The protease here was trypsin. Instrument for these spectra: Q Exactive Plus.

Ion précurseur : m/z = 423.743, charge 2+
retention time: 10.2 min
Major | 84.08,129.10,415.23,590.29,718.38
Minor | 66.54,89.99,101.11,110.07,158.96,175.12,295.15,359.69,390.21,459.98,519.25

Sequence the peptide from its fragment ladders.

The precursor m/z of 423.743 at charge 2+ translates to a neutral mass of 845.471 Da.

y series, C-terminal residue first, counted from water plus a proton (19.018):
y1 175.12: +156.10 = R
y3 390.21: +215.09 = perhaps N + T, or Q + S (order unknown)
y4 519.25: +129.04 = E
y5 590.29: +71.04 = A
y6 718.38: +128.09 = K
Beyond the last y ion, up to the whole peptide (MH+): 128.10 = K

These steps get as far as KKAE[215.09 Da]R, leaving the gaps open.

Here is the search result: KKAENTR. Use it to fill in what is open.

NT accounts for the 215.09 gap (calc. 215.091).
Peptide mass: 845.472 Da (calculated).

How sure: 0.99
Peak assignments: 84.08 [Imm-K-NH3] | 101.11 [a1] | 175.12 [y1] | 359.69 [y6(2+)] | 390.21 [y3] | 415.23 [prec-NH3(2+)] | 519.25 [y4] | 590.29 [y5] | 718.38 [y6]